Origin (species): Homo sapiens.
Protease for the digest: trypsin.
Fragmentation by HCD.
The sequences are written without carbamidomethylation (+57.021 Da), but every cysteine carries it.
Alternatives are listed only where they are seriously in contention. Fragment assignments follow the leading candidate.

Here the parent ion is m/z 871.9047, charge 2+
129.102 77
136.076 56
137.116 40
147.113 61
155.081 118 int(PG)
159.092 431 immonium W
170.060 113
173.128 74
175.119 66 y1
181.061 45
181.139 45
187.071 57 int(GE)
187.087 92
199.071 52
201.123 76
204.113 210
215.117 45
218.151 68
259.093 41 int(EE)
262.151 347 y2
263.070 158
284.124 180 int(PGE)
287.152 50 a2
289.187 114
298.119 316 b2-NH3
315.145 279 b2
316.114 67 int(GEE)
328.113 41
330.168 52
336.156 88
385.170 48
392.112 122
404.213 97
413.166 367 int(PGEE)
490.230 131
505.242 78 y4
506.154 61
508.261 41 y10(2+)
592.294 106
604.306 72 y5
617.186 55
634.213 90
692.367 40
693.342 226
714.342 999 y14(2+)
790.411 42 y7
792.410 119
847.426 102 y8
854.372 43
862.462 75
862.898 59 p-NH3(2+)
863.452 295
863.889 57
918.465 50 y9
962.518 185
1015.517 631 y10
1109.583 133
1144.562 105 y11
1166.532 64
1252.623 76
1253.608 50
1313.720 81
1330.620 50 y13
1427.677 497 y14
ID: WQPGEEPAGSVVQDSR at M+1
P(correct): 90%
Also possible: nothing close
Modifications: none; Formula: C74H112N22O27; Backbone bonds with an ion: 11 of 15; Species: Homo sapiens; Precursor neutral mass: 1741.795 Da (M+1 peak); Residues whose order the peaks leave open: W1-Q2, G4-E5, S10-V11, Q13-D14